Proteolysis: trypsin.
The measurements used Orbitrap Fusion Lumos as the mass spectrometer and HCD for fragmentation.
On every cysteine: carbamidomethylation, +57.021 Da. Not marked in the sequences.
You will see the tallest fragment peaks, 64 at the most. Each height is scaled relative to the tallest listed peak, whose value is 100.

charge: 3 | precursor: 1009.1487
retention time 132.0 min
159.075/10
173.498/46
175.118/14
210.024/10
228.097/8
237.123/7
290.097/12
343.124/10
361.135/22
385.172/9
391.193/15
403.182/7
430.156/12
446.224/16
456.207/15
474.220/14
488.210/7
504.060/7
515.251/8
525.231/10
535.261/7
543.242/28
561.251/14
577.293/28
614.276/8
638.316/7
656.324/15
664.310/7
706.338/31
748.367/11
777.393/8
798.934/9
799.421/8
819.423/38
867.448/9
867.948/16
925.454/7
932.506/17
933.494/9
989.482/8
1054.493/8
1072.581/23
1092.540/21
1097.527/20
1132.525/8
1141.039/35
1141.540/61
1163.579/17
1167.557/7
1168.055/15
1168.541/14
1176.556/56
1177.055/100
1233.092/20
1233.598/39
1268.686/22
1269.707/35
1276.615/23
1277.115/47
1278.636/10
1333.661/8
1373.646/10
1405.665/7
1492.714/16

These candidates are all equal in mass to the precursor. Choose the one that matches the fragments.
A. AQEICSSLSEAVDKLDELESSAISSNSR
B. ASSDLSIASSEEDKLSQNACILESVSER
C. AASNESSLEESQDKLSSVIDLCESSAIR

Answer B: ASSDLSIASSEEDKLSQNACILESVSER. b and y ions that find a matching peak: 2 for A, 21 for B and 4 for C.

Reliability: 0.99
Annotation: 175.118 = y1 | 391.193 = y3 | 577.293 = y5 | 706.338 = y6 | 819.423 = y7 | 932.506 = y8 | 1092.540 = y9 | 1163.579 = y10 | 1405.665 = y12 | 1492.714 = y13 | 867.448 = y15++ | 989.482 = y17++ | 1097.527 = y19++ | 1141.039 = y20++ | 1176.556 = y21++ | 1233.092 = y22++ | 1276.615 = y23++ | 159.075 = b2 | 361.135 = b4 | 474.220 = b5 | 561.251 = b6 | 237.123 = y4-NH3++ | 1132.525 = y20-NH3++ | 1167.557 = y21-H2O++ | 1168.055 = y21-NH3++ | 228.097 = b3-H2O | 343.124 = b4-H2O | 456.207 = b5-H2O | 543.242 = b6-H2O | 656.324 = b7-H2O | 446.224 = a5 | 290.097 = internal SSD | 403.182 = internal SSDL | 867.948 = y15++ 13C | 1141.540 = y20++ 13C | 1177.055 = y21++ 13C | 1233.598 = y22++ 13C | 1277.115 = y23++ 13C